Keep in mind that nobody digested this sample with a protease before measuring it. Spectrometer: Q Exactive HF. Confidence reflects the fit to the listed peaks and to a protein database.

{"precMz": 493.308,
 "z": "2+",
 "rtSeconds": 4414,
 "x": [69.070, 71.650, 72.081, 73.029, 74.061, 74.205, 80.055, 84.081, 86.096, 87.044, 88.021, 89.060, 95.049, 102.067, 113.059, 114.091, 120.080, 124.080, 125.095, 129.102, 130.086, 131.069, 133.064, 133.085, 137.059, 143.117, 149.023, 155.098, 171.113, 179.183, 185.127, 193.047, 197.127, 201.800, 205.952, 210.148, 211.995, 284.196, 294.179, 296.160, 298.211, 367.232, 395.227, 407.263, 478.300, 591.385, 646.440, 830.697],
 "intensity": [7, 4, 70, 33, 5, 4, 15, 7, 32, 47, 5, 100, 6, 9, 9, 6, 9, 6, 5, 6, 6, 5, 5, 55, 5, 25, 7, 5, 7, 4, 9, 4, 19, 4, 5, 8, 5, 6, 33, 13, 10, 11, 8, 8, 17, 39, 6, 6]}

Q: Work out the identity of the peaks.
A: 294.179 (y2+), 407.263 (y3+), 478.300 (y4+), 591.385 (y5+), 296.160 (b3+), 395.227 (b4+), 129.102 (y1-H2O+), 130.086 (y1-NH3+), 197.127 (a2+), 367.232 (a4+), 284.196 (int IAV), 298.211 (int IAI), 72.081 (immonium V), 84.081 (immonium K-NH3), 86.096 (immonium L/I), 120.080 (immonium F)

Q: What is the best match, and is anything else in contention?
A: (-17.03)-QIAVIAIFK
Reliability: secure, 99%

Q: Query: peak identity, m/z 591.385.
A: m/z 591.385 corresponds to y5+, i.e. the last 5 residues (IAIFK), charge 1+.